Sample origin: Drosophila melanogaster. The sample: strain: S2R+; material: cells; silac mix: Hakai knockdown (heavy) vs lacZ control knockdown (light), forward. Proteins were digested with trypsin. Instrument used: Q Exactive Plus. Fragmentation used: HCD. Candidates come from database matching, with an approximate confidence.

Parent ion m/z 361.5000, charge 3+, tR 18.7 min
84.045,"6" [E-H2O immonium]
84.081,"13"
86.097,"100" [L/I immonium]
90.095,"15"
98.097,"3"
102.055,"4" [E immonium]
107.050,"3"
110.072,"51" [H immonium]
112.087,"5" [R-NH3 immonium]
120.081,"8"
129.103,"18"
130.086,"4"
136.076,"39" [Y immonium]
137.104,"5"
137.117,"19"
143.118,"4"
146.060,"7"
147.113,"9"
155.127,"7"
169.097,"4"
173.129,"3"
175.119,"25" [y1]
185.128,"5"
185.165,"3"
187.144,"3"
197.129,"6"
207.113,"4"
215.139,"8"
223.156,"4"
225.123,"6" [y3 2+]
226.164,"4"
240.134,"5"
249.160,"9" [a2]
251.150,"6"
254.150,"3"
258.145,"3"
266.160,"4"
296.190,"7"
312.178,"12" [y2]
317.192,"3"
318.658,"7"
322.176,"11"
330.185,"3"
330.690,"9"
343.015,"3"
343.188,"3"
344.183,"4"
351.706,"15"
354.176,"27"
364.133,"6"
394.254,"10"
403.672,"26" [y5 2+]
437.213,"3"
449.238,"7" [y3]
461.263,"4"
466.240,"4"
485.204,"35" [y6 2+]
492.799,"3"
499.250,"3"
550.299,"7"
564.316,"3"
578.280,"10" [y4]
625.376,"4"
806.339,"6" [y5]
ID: LYC(+125.05)EHHR
Probability correct: 99%
Monoisotopic mass: 1081.4763 Da | Precursor mass error: +1.7 ppm | Cleavages seen: 6 of 6 | From protein: Mechanosensitive cation channel Tmem63 (Tmem63, Q6NP91) | Location: 292-298